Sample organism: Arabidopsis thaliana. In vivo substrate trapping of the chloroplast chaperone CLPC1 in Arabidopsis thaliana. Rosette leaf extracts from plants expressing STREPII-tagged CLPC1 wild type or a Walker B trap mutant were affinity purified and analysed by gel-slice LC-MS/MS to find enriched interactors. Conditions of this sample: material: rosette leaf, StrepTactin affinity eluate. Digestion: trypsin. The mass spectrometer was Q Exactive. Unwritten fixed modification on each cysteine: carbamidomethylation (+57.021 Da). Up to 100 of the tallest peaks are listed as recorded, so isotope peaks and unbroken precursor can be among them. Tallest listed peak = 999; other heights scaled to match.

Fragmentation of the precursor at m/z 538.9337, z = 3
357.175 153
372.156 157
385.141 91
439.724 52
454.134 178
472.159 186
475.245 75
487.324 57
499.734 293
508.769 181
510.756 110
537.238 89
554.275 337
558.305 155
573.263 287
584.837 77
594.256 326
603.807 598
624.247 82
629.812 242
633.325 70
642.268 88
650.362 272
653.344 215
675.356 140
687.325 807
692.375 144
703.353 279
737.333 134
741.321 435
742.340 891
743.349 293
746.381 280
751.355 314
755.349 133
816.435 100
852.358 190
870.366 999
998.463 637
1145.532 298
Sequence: LQDLFKEFGCE(+14.02)SK (80%); or LQDLFKEFGCESK(+14.02) (5%)
These differ only in where the modification sits.
Annotation (best match): 537.238: y4; 594.256: y5; 741.321: y6; 870.366: y7; 998.463: y8; 499.734: y8++; 1145.532: y9; 573.263: y9++; 629.812: y10++; 687.325: y11++; 751.355: y12++; 357.175: b3; 852.358: y7-H2O; 742.340: y12-H2O++